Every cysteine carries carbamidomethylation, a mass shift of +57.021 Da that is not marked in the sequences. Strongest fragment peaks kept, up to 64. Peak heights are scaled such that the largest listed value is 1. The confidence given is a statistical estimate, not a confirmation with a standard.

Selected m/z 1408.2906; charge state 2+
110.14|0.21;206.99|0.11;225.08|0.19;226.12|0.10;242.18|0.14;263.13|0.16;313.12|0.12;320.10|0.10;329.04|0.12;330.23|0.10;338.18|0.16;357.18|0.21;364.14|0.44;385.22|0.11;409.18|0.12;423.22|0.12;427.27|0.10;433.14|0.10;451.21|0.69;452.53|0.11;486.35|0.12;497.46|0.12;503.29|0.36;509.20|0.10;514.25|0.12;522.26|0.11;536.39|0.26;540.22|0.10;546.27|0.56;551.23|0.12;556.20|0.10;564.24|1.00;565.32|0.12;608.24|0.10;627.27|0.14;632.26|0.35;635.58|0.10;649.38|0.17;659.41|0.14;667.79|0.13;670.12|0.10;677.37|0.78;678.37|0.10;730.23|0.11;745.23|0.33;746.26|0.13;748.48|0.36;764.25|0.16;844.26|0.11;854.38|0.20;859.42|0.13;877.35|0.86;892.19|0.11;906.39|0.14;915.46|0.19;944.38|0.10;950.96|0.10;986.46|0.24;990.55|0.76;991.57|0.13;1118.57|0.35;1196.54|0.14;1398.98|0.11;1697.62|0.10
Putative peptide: LLHSLIAELKPEMSGPALAVIENLEK [0.99]
Modified residues: none
Monoisotopic mass: 2814.5565 Da
Share of listed intensity explained: 67%
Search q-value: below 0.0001
Residues whose order the peaks leave open: L1-H3, P11-G15, P16-L18, N23-K26
Ions assigned: 564.24 = b5 | 877.35 = b8 | 677.37 = b6 | 990.55 = b9 | 451.21 = b4 | 546.27 = b5-H2O | 364.14 = b3 | 503.29 = y4 | 748.48 = b7 | 632.26 = y5 | 1118.57 = b10 | 745.23 = y6 | 536.39 = a5 | 986.46 = b19++ | 110.14 = imm(H) | 915.46 = y8 | 649.38 = a6 | 659.41 = b6-H2O | 1196.54 = y11 | 746.26 = y6 iso1 | 991.57 = b9 iso1 | 859.42 = b8-H2O | 423.22 = a4 | 565.32 = b5 iso1 | 678.37 = b6 iso1 | 433.14 = b4-H2O | 950.96 = b18++

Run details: The digestion used trypsin. The mass spectrometer was Orbitrap Fusion Lumos. Fragment m/z values are accurate only to about 0.5.